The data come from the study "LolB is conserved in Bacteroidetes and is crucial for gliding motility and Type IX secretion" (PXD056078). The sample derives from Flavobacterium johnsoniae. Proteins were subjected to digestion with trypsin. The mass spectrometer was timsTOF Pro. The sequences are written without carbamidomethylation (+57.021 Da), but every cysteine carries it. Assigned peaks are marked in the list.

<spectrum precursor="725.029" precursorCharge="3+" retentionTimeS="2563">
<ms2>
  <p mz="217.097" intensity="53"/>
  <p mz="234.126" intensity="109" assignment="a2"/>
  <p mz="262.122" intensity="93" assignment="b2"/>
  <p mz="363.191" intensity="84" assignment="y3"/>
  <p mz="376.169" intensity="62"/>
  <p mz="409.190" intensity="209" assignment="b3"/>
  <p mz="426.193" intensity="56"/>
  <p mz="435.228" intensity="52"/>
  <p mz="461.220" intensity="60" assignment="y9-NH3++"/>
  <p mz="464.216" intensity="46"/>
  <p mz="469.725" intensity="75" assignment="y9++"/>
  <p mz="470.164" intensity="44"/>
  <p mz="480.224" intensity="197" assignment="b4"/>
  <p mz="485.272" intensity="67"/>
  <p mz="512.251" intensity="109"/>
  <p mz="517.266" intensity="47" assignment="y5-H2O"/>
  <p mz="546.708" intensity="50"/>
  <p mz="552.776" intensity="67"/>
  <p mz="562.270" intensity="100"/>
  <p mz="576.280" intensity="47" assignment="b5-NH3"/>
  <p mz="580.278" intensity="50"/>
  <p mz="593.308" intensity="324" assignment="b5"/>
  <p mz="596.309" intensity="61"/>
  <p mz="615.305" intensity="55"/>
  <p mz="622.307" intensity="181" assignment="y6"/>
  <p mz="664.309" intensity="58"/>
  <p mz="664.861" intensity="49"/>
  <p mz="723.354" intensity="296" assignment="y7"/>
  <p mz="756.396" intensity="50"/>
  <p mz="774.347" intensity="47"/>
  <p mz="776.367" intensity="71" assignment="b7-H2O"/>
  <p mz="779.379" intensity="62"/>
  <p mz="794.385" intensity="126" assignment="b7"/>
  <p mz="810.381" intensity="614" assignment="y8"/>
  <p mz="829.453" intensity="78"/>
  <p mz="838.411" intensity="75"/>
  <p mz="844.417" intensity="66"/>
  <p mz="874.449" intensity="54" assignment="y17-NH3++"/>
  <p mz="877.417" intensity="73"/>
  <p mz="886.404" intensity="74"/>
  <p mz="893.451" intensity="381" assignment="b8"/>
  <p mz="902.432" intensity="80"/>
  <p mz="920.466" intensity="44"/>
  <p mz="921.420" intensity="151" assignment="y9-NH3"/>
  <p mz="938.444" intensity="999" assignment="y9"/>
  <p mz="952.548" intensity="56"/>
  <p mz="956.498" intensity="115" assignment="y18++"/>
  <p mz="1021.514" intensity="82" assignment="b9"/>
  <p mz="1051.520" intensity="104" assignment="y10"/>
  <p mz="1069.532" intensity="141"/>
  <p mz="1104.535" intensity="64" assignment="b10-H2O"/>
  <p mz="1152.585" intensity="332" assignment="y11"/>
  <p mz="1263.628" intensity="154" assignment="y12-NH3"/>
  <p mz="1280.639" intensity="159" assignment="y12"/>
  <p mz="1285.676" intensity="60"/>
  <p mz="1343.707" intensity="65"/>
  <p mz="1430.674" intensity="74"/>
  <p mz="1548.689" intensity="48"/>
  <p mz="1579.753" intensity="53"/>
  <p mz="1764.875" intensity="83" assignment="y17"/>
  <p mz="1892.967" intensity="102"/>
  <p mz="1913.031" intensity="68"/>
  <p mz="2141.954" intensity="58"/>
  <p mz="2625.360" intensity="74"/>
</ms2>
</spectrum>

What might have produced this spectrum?
NFFALSNVQTIQSTSTASEK (confident)

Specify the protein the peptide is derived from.
SusC-like TonB-dependent receptor (Fjoh_2043, A5FI95), residues 573 to 592.